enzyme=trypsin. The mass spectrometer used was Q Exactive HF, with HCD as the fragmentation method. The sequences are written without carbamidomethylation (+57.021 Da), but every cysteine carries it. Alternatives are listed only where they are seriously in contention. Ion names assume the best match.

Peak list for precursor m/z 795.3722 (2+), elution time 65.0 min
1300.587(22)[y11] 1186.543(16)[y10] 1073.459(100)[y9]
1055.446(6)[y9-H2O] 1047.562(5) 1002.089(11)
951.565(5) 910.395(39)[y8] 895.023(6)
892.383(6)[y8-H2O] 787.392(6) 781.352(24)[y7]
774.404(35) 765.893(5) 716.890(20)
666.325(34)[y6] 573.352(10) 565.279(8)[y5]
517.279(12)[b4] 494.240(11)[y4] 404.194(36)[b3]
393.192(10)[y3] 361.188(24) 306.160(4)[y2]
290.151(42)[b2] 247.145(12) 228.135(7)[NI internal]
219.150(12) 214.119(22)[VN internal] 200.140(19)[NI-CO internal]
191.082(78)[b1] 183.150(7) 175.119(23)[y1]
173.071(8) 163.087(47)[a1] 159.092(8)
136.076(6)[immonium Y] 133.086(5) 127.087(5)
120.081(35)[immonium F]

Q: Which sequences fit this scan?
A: (carb)-FVNIYEDTATSMR
Match confidence: 90%

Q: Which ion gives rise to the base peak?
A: The identity of the m/z 1073.459 peak is y9: the last 9 residues (YEDTATSMR), charge 1+.